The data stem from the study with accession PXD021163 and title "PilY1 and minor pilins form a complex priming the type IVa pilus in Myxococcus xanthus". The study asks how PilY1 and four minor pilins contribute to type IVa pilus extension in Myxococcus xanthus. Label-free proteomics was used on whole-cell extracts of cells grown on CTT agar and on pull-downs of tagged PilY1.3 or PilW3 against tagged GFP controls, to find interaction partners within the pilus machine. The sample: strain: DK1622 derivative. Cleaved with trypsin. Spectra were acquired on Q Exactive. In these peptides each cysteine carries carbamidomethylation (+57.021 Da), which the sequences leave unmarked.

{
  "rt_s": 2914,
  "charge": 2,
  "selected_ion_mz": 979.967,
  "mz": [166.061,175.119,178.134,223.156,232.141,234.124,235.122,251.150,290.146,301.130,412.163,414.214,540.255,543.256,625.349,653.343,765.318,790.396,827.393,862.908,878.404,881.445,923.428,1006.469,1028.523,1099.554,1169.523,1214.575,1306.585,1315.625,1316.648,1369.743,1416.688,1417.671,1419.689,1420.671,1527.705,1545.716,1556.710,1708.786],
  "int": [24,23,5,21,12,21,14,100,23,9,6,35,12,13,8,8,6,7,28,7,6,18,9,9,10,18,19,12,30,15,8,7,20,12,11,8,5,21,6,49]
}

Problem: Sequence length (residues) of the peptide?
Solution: Peptide length = 17 residues.

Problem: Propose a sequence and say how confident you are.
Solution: LHYETTDAFGQTYTVGR [99%]

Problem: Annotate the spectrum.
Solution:
251.15	b2
1708.79	y15
414.21	b3
175.12	y1
223.16	a2
1545.72	y14
1416.69	y13
1099.55	y10
881.45	y8
1315.63	y12
543.26	b4
1214.58	y11
232.14	y2
1028.52	y9
923.43	y16++
301.13	int(HY)

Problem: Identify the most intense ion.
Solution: The peak at m/z 251.150 is the ion b2, which here means the first 2 residues (LH), charge 1+.

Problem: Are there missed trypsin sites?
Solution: Missed cleavages: none.

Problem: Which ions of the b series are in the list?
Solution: b2, b3 and b4.

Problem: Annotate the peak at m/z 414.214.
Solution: That peak, m/z 414.214, is b3: the first 3 residues (LHY), charge 1+.